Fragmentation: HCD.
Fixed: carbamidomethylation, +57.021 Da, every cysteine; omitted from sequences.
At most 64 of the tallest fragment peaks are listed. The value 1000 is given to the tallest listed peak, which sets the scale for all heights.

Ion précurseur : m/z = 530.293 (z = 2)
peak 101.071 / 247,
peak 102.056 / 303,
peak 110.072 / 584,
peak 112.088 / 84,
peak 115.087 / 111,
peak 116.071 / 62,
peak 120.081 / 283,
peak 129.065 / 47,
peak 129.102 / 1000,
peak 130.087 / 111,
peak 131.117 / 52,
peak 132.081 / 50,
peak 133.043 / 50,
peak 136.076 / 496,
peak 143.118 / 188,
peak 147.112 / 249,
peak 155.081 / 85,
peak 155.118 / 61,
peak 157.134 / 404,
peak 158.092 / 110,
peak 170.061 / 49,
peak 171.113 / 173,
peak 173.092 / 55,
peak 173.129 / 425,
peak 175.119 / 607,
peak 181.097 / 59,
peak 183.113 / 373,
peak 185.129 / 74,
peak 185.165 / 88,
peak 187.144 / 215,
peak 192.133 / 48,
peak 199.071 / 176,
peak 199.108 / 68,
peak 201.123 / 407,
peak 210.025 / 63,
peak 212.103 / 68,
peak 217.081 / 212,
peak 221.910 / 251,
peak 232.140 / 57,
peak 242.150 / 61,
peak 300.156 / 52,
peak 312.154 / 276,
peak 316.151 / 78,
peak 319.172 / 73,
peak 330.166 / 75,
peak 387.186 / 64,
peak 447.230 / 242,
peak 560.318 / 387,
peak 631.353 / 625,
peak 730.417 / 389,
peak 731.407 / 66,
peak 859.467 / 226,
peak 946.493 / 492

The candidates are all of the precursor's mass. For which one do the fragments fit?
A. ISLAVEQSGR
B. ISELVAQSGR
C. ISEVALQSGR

ISEVALQSGR, labeled C.

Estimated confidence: firm
Fragment ions: 631.353 -> y6+, 175.119 -> y1+, 946.493 -> y9+, 173.129 -> a2+, 201.123 -> b2+, 157.134 -> int. AL-CO, 730.417 -> y7+, 560.318 -> y5+, 183.113 -> b2-H2O+, 102.056 -> Imm-E, 312.154 -> b3-H2O+, 101.071 -> Imm-Q, 447.230 -> y4+, 859.467 -> y8+, 217.081 -> int. SE, 143.118 -> int. VA-CO, 199.071 -> int. SE-H2O, 171.113 -> int. VA, 158.092 -> y1-NH3+, 112.088 -> Imm-R-NH3, 316.151 -> int. SEV, 330.166 -> b3+, 185.129 -> int. AL, 319.172 -> y3+, 387.186 -> int. SEVA, 242.150 -> int. LQ, 232.140 -> y2+, 300.156 -> int. EVA